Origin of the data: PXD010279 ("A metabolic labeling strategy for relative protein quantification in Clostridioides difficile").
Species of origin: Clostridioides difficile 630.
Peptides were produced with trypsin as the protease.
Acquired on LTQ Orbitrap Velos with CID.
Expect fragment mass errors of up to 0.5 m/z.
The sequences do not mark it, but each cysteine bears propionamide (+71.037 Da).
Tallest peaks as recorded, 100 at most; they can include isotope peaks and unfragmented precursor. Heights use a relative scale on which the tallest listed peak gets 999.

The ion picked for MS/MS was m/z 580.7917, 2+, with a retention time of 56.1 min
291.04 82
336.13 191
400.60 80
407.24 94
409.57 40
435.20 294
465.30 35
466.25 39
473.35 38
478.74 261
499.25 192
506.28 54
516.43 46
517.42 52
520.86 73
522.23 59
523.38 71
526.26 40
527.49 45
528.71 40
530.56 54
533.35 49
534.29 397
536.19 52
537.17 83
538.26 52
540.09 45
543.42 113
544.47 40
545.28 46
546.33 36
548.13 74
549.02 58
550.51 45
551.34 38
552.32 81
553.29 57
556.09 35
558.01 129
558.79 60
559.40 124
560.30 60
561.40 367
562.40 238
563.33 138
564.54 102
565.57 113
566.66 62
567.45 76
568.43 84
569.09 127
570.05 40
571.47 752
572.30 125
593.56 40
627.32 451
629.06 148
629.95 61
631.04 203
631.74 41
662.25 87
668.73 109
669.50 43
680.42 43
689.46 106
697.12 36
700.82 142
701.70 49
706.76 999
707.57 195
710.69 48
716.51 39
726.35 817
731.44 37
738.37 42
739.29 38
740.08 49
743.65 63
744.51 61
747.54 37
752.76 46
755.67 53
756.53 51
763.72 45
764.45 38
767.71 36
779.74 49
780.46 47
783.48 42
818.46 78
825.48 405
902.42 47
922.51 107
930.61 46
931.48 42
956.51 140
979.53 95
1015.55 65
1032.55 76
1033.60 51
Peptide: GFMVVKPYGY (99%)
Theoretical neutral mass: 1159.5736 Da; Matched intensity: 39%; Backbone bonds with an ion: 8 of 9; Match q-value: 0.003; Protein match: Proline--tRNA ligase 2 (proS2, Q18CD7); Position in protein: 40-49; Protein's organism: Clostridioides difficile; Precursor neutral mass: 1159.569 Da
Ions assigned: y6 (726.35); precursor-18(2+) (571.47); y5 (627.32); y7 (825.48); b5 (534.29); b4 (435.20); y8(2+) (478.74); y4 (499.25); b3 (336.13); y8 (956.51); b8 (922.51); b9 (979.53); a4 (407.24); b6 (662.25); y9(2+) (552.32)